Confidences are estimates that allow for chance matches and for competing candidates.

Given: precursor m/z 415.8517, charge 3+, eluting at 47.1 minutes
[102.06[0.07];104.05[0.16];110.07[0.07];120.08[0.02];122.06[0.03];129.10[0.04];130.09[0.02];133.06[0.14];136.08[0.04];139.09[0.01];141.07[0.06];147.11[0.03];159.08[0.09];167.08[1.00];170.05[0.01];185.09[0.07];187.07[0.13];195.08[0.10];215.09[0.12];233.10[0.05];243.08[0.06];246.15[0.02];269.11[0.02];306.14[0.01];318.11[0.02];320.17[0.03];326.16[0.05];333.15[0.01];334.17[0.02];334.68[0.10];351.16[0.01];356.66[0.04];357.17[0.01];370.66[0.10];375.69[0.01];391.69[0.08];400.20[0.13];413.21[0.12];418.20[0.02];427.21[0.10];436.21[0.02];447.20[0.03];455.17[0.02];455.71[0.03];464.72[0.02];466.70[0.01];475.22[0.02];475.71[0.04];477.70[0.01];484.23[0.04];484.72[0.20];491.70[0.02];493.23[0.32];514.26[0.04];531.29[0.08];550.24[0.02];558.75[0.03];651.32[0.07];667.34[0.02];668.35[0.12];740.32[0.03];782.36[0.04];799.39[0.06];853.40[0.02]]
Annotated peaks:
- 133.06: y1 +N
- 246.15: y2 +L
- 531.29: y4 +RE
- 668.35: y5 +H
- 334.68: y5^2
- 799.39: y6 +M
- 400.20: y6^2
- 464.72: y7^2 +E
- 493.23: y8^2 +G
- 558.75: y9^2 +M
- 318.11: b3 +EMG
- 514.26: y4-17
- 651.32: y5-17
- 326.16: y5-17^2
- 782.36: y6-17
- 391.69: y6-17^2
- 455.71: y7-18^2
- 484.23: y8-18^2
- 484.72: y8-17^2
- 550.24: y9-17^2
- 243.08: b2-18
- 491.70: b8-18^2
- 102.06: a1
- 233.10: a2
- 159.08: internal GE-28
- 187.07: internal GE
- 269.11: internal MH
- 455.17: internal GEMH
- 104.05: M immonium
- 110.07: H immonium
What it could be: {"EMGEMHRELN": "99%"}
Mods: none
Formula: C49H80N16O18S2
Intensity explained: 51%
Protein's organism: Homo sapiens
Observed mass: 1244.533 Da
Order not fixed by the main ion series: R7-E8

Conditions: This one is from Homo sapiens. Conditions of this sample: material: colorectal tissue, microdissected cells (FFPE); clinical group: adenoma. Fragmentation mode: HCD.